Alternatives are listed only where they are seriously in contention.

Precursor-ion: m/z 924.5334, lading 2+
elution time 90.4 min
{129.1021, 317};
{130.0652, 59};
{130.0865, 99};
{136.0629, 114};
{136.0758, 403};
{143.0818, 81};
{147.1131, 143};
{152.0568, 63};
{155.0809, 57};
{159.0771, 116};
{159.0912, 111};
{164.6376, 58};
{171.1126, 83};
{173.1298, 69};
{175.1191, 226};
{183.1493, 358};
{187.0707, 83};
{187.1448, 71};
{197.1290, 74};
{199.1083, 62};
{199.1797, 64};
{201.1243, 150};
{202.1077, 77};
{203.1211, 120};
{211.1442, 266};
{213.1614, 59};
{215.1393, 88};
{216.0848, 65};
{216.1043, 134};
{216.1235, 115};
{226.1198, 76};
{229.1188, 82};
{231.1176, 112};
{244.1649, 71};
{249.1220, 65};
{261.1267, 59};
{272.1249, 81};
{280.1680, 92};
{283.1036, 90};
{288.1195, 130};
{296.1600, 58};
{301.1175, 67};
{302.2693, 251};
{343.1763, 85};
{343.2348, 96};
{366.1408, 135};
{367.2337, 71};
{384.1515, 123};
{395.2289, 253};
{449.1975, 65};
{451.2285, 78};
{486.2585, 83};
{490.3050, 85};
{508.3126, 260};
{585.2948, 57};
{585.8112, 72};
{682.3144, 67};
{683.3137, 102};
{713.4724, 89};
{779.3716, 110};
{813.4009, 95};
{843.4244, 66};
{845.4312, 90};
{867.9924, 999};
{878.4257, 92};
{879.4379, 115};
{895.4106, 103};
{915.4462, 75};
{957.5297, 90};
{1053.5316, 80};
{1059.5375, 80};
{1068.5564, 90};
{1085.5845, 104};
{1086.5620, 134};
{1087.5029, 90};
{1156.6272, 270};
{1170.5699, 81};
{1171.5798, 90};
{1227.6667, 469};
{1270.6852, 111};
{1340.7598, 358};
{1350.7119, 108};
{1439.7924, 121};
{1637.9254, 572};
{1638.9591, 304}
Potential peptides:
- LPPTVLAAQEDALLALGR | firm
Mods: none; Monoisotopic mass: 1847.0516 Da; Explained intensity: 39%; Bonds covered: 9 of 17; Source protein: peptidylprolyl isomerase (Esi_0201_0031, D8LI28); Organism: Ectocarpus siliculosus; Measured neutral mass: 1847.052 Da; Stretches of unproven order: P3-V5, E10-D11, A12-G17
Annotation: y1 175.1191; a2 183.1493; b2 211.1442; int. PPT 296.1600; int. PPTV 395.2289; b5-18 490.3050; b5 508.3126; y7 713.4724; y17^2 867.9924; y9 957.5297; y10-17 1068.5564; y10 1085.5845; y11 1156.6272; y12 1227.6667; y13 1340.7598; y16 1637.9254

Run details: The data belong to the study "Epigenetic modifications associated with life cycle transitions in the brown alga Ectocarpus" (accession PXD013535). Taxon: Ectocarpus siliculosus. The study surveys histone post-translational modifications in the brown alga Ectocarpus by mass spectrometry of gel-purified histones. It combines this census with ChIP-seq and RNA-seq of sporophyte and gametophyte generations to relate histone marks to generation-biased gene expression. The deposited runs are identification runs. Recorded for this sample: strain: Ec32; material: histones from isolated nuclei; extract: acid-extracted histones, SDS-PAGE gel band, protease digest. For digestion, trypsin was used. Run on Q Exactive HF-X, fragmented with HCD.